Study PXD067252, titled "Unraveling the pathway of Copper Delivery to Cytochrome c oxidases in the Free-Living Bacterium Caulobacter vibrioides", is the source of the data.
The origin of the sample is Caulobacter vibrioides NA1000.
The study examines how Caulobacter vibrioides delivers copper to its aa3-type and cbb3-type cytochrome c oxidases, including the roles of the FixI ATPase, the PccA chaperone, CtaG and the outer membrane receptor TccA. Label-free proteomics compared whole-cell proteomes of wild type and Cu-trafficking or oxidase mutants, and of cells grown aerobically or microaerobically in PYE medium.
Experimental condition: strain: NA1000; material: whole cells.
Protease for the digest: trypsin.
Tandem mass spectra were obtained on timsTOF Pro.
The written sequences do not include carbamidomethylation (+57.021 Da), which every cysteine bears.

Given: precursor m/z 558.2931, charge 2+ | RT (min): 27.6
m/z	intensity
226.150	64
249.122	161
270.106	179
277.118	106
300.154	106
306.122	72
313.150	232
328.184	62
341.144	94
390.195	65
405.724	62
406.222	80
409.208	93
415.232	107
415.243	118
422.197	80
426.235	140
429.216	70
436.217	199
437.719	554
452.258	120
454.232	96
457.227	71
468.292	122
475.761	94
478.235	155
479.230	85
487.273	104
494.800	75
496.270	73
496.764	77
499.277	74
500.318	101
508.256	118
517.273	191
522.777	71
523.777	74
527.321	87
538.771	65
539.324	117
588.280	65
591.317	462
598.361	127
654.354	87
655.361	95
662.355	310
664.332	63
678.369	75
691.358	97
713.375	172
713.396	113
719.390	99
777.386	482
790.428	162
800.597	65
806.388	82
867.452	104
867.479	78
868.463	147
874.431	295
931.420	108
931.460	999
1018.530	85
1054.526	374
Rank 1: ALGPDALSM[+15.9949]PK (prob. 99%)
Calculated mass: 1114.5692 Da | Precursor error: +2.2 ppm | Intensity explained: 47% | Bonds covered: 7 of 10 | Protein match: DNA polymerase III subunit gamma/tau (dnaX, A0A0H3C6E2) | Protein positions: 356-366 | Neutral mass: 1114.572 Da
Identified fragments:
226.150	64	?
249.122	161	?
270.106	179	?
277.118	106	?
300.154	106	int(DAL)
306.122	72	?
313.150	232	?
328.184	62	?
341.144	94	int(GPDA)
390.195	65	?
405.724	62	y_8-CH4SO²⁺
406.222	80	?
409.208	93	?
415.232	107	?
415.243	118	?
422.197	80	?
426.235	140	a_5
429.216	70	y_8-NH3²⁺
436.217	199	b_5-H2O
437.719	554	y_8²⁺
452.258	120	?
454.232	96	b_5
457.227	71	y_9-H2O²⁺
468.292	122	?
475.761	94	?
478.235	155	y_4
479.230	85	?
487.273	104	?
494.800	75	?
496.270	73	?
496.764	77	?
499.277	74	?
500.318	101	?
508.256	118	?
517.273	191	?
522.777	71	y_10²⁺
523.777	74	?
527.321	87	y_5-CH4SO
538.771	65	?
539.324	117	?
588.280	65	?
591.317	462	y_5
598.361	127	y_6-CH4SO
654.354	87	?
655.361	95	?
662.355	310	y_6
664.332	63	?
678.369	75	?
691.358	97	?
713.375	172	?
713.396	113	?
719.390	99	?
777.386	482	y_7
790.428	162	?
800.597	65	?
806.388	82	?
867.452	104	?
867.479	78	?
868.463	147	?
874.431	295	y_8
931.420	108	?
931.460	999	y_9
1018.530	85	?
1054.526	374	?